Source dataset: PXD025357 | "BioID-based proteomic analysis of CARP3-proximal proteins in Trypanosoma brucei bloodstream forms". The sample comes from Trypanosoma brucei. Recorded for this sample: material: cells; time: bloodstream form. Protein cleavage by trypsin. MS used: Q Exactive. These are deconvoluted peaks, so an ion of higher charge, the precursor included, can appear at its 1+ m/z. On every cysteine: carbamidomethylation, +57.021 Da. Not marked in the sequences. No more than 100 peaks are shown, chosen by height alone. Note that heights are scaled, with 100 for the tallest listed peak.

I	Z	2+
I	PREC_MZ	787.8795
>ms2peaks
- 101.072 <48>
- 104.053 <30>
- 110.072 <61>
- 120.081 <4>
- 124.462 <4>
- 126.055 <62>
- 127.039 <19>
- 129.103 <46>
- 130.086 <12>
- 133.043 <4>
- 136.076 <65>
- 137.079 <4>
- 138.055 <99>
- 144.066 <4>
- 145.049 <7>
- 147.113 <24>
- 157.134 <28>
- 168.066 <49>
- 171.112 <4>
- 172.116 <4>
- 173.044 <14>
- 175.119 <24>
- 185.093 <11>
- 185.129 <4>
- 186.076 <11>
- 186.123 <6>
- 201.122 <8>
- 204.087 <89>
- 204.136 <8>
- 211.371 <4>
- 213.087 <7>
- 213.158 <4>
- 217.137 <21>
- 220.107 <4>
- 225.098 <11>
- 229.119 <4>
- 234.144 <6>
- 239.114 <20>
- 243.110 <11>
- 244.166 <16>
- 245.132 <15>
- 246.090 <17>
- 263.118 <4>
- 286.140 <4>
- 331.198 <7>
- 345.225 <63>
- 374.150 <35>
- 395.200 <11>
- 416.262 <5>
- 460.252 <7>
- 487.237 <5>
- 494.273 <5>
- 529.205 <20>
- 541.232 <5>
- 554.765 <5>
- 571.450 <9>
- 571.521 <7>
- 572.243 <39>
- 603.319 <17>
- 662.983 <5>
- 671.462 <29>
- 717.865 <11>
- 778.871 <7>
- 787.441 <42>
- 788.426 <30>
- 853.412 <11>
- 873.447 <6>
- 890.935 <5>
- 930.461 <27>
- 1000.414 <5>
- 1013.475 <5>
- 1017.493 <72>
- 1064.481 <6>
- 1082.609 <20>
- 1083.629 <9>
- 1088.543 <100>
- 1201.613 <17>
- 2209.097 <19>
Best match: MNQLASGENAVDGIR, probability 99%
Molecular formula: C63H107N21O24S
Calculated mass: 1573.7519 Da
Share of listed intensity explained: 29%
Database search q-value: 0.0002
Source protein: Nucleoporin (Tb03.25B21.40, Q57XK4)
Taxon: Trypanosoma brucei
Neutral mass: 1573.744 Da
Residues whose order the peaks leave open: M1-N2, E8-V11, G13-I14
Peak annotations:
1088.543	y11+
1017.493	y10+
345.225	y3+
101.072	Imm-Q
374.150	b3+
104.053	Imm-M
930.461	y9+
175.119	y1+
1201.613	y12+
246.090	b2+
460.252	y4+
778.871	precursor-H2O++
873.447	y8+
487.237	b4+
286.140	int(AVD)